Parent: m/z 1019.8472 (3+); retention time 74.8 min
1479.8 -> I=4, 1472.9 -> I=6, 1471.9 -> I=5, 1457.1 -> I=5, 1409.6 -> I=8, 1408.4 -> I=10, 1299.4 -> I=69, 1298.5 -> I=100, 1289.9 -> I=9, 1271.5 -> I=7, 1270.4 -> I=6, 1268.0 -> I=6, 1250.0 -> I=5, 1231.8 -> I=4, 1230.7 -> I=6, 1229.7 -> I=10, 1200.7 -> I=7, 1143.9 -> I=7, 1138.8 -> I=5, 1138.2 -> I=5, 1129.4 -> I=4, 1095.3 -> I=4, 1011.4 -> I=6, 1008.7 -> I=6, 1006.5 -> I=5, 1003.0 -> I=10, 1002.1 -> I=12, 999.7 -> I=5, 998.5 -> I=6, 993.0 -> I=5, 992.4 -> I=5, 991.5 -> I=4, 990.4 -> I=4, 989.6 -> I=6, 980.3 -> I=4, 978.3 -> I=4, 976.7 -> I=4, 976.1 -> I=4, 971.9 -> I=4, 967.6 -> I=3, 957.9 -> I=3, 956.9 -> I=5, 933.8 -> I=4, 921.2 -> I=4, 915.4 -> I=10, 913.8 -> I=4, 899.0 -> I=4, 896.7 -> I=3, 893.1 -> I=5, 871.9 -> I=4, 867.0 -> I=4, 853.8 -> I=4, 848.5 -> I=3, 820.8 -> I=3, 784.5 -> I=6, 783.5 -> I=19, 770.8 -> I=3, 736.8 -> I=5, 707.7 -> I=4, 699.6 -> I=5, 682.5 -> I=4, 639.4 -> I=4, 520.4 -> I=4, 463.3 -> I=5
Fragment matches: 783.5 is y6+; 1229.7 is y10+; 967.6 is y17++; 1298.5 is y23++; 1408.4 is y25++ +GY; 463.3 is b4+; 1138.2 is b21++; 784.5 is y6+ M+1; 1230.7 is y10+ M+1
Ranking:
1) ELGYPVLVRPSYVLGGQGM[Oxidation]EITYNEEK - very strong
Chemical formula: C137H213N33O44S | Precursor error: +1.1 ppm | Bonds covered: 5 of 26 | Precursor neutral mass: 3056.520 Da | Order not fixed by the main ion series: E1-L2, G3-Y4, P5-P10, S11-Q17, G18-I21, T22-K27

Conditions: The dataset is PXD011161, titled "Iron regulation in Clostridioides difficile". Organism: Clostridioides difficile 050-P50-2011. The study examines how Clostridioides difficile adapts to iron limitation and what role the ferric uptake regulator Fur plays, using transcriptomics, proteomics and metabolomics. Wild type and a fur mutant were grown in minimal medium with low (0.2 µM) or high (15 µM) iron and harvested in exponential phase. Experimental condition: material: cells (cytoplasmic proteome); genotype: wild type; treatment: high iron; dose: 15 µM iron; time: exponential growth phase; medium: Clostridium difficile minimal medium (CDMM). Digestion protease: trypsin. Acquisition: CID on LTQ Orbitrap Elite. Fragment m/z values are accurate only to about 0.5.